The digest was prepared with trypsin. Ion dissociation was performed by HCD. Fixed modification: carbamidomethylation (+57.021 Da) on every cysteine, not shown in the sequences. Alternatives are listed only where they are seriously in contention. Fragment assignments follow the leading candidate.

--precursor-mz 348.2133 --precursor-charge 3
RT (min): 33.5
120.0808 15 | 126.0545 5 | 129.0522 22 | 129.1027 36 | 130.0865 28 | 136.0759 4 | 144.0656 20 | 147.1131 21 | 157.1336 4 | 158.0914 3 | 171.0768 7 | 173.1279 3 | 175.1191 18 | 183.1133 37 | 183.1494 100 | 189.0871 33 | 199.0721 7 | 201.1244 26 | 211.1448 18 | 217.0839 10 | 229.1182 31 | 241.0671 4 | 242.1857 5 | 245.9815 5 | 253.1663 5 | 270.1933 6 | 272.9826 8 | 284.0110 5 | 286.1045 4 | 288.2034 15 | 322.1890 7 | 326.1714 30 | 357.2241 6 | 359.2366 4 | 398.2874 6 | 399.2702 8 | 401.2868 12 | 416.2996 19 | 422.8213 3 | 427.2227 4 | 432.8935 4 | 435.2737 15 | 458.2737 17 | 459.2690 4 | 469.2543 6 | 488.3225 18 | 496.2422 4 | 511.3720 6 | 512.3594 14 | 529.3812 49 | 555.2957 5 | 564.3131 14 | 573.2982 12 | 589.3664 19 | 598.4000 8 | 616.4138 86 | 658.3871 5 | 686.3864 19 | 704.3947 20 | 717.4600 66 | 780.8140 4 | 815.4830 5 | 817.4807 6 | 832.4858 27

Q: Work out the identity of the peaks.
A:
y1-H2O	129.1027
y1-NH3	130.0865
y1	147.1131
int(TS-H2O)	171.0768
int(SL-CO)	173.1279
int(SL-H2O)	183.1133
a2	183.1494
int(TS)	189.0871
int(DT-H2O)	199.0721
int(SL)	201.1244
b2	211.1448
int(DT)	217.0839
int(LD)	229.1182
y2-H2O	242.1857
int(LR)	270.1933
b3	326.1714
int(SLR)	357.2241
y6++	359.2366
y3-H2O	398.2874
y3-NH3	399.2702
y3	416.2996
b4	427.2227
int(TSLR)	458.2737
b5-H2O	496.2422
y4-H2O	511.3720
y4-NH3	512.3594
y4	529.3812
y5-H2O	598.4000
y5	616.4138
y6	717.4600
y7	832.4858

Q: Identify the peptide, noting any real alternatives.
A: PLDTSLRLK
Posterior probability: 99%
Also possible: nothing close

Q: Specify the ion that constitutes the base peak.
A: m/z 183.1494 is a2: the first 2 residues (PL), charge 1+, minus CO.

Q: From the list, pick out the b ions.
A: b2, b3 and b4.

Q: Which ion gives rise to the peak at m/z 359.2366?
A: At m/z 359.2366: y6++, corresponding to the last 6 residues (TSLRLK), charge 2+.